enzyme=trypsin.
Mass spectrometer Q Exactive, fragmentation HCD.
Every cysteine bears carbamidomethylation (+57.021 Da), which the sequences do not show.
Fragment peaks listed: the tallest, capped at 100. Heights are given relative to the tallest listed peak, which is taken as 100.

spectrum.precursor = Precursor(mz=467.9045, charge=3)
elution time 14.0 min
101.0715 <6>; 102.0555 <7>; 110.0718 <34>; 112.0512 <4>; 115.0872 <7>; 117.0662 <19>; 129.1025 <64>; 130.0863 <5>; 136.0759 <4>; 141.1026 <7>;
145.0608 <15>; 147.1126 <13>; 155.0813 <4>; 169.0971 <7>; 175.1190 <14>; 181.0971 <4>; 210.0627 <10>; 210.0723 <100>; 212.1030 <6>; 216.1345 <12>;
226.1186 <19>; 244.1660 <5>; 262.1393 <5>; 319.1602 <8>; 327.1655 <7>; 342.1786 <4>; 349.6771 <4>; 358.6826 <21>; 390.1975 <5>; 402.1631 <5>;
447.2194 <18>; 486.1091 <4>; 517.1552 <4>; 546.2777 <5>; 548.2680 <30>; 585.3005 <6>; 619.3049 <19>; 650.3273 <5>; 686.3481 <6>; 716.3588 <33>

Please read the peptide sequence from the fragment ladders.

With m/z 467.9045 and charge 3+, the precursor has a neutral mass of 1400.692 Da.

We read the y series from the C-terminus, starting from water plus a proton (19.018):
y1 147.1126: +128.0948 = K
y2 262.1393: +115.0267 = D
y3 319.1602: +57.0209 = G
y4 390.1975: +71.0373 = A
y5 447.2194: +57.0219 = G
y6 548.2680: +101.0486 = T
y7 619.3049: +71.0369 = A
y8 716.3588: +97.0539 = P
Going from the last y ion to the whole peptide (MH+): 685.34 = an unresolved gap

b ions in order from the N-terminus, measured from a proton (1.007):
b2 145.0608: +144.0535 = a gap that may be G + S (this step gives no order)
b? 585.3005: +440.2397 = an unresolved gap
b? 686.3481: +101.0476 = T

From these steps alone: {144.0535}{440.2397}TPATGAGDK.

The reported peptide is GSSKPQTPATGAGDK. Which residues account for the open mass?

GS accounts for the 144.0535 gap (calc. 144.053).
SKPQ accounts for the 440.2397 gap (calc. 440.238).
Whole peptide: calculated 1400.690 Da, measured 1400.692.

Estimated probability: 99%
Interpreted peaks: [(101.0715, "immonium Q"), (117.0662, "a2"), (129.1025, "y1-H2O"), (130.0863, "y1-NH3"), (145.0608, "b2"), (147.1126, "y1"), (262.1393, "y2"), (319.1602, "y3"), (327.1655, "int PQT"), (342.1786, "b4-H2O"), (349.6771, "y8-H2O²⁺"), (358.6826, "y8²⁺"), (390.1975, "y4"), (447.2194, "y5"), (548.2680, "y6"), (585.3005, "b6"), (619.3049, "y7"), (686.3481, "b7"), (716.3588, "y8")]